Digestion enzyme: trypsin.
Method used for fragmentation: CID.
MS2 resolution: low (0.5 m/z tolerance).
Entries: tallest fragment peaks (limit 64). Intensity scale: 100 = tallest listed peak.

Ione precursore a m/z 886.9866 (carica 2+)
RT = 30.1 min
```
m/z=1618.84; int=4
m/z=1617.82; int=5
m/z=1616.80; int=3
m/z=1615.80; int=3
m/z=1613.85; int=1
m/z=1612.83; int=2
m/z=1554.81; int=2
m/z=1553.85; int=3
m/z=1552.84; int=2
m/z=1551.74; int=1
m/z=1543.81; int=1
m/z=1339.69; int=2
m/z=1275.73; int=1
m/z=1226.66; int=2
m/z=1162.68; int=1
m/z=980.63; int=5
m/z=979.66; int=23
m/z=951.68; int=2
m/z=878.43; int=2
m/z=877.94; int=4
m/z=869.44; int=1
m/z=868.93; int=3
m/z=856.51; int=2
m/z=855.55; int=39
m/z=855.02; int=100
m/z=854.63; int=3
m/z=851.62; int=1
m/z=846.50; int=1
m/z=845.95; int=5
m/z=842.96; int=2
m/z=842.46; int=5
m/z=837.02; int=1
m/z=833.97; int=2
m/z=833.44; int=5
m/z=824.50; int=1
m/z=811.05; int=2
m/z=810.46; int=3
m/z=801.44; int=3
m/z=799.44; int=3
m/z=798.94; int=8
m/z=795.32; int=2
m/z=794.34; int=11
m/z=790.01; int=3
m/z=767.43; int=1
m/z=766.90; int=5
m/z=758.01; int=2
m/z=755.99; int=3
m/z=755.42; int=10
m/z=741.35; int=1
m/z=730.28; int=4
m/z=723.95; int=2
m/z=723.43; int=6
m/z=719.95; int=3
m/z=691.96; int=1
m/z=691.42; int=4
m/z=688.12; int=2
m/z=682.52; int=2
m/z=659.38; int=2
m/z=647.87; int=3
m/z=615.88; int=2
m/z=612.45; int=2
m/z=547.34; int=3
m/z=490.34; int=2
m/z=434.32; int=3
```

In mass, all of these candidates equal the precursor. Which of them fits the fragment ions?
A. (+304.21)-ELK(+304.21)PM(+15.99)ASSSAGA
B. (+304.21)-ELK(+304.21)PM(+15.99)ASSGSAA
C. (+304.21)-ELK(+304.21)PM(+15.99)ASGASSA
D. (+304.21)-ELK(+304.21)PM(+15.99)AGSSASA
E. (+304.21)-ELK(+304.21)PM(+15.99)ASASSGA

(C)
For the b and y ions, the match counts are 9 for A, 10 for B, 12 for C, 10 for D and 9 for E.

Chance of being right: 0.99
Annotation: 434.32 is b1; 547.34 is b2; 755.42 is b9²⁺; 794.34 is y9; 795.32 is y9 isotope; 798.94 is b10²⁺; 877.94 is parent-H2O²⁺; 979.66 is b3; 980.63 is b3 isotope; 1226.66 is y10; 1339.69 is y11